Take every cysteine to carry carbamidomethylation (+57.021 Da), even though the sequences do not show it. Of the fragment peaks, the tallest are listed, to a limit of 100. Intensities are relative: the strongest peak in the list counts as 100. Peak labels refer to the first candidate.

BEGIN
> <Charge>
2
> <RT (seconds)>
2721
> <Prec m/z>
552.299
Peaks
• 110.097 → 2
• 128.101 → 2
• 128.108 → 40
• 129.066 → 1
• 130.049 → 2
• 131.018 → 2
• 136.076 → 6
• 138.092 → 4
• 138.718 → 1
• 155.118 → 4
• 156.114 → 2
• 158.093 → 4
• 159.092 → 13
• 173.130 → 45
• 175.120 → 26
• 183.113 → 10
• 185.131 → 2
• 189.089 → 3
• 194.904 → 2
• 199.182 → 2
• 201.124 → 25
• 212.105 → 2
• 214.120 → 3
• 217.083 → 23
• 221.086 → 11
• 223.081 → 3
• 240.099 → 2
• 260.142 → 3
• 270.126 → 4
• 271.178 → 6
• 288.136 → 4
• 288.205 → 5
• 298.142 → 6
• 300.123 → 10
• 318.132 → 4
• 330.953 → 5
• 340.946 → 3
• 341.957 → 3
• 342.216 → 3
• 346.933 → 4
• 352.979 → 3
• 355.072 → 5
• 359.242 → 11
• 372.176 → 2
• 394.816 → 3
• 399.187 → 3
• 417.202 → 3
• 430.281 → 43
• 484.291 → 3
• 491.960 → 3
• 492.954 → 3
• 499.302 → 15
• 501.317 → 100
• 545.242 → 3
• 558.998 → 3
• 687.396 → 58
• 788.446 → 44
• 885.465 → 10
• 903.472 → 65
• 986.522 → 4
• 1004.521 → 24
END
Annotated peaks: 175.120 = y1 +R; 288.205 = y2 +L; 359.242 = y3 +A; 430.281 = y4 +A; 501.317 = y5 +A; 687.396 = y6 +W; 788.446 = y7 +T; 903.472 = y8 +D; 1004.521 = y9 +T; 201.124 = b2 +VT; 417.202 = b4 +DT; 158.093 = y1-NH3; 271.178 = y2-NH3; 342.216 = y3-NH3; 484.291 = y5-NH3; 885.465 = y8-H2O; 183.113 = b2-H2O; 298.142 = b3-H2O; 399.187 = b4-H2O; 173.130 = a2; 185.131 = internal AL; 189.089 = internal TD-CO; 214.120 = internal AAA; 217.083 = internal TD; 260.142 = internal TW-CO; 270.126 = internal TW-H2O; 288.136 = internal TW; 300.123 = internal TDT-H2O; 318.132 = internal TDT; 159.092 = imm. W
Best match: VTDTWAAALR
Assignment confidence: 0.99
Modified residues: none; Calculated mass: 1102.5771 Da; Explained intensity: 79%; From protein: Dynein regulatory complex protein 11 (IQCA1, Q86XH1); Measured neutral mass: 1102.583 Da; Order not fixed by the main ion series: none

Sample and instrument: Source species: Homo sapiens. The digesting enzyme was trypsin. Fragmented using HCD.